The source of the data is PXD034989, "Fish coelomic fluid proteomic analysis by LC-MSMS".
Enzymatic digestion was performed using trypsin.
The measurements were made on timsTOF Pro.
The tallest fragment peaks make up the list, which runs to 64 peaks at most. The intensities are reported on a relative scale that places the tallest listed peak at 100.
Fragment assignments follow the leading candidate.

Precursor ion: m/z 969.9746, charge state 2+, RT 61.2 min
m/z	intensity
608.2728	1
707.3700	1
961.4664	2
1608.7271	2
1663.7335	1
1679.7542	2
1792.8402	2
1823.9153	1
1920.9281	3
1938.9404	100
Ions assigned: 707.3700: y7, 1823.9153: y17, 608.2728: b6, 1608.7271: b15, 1679.7542: b16 +A, 1792.8402: b17 +I, 961.4664: prec-NH3 2+, 1938.9404: prec
Sequence: DANGHLHSTWLGGFDAIK
Probability: 0.90
Mods: none | Formula: C87H127N25O26 | Monoisotopic mass: 1937.9384 Da | Share of listed intensity explained: 96% | Source protein: C-type mannose-binding lectin (MBL-1, Q8JJ68) | Residues: 109-126 | Neutral mass: 1937.935 Da | Order not fixed by the main ion series: A2-L6, H7-L11, G12-D15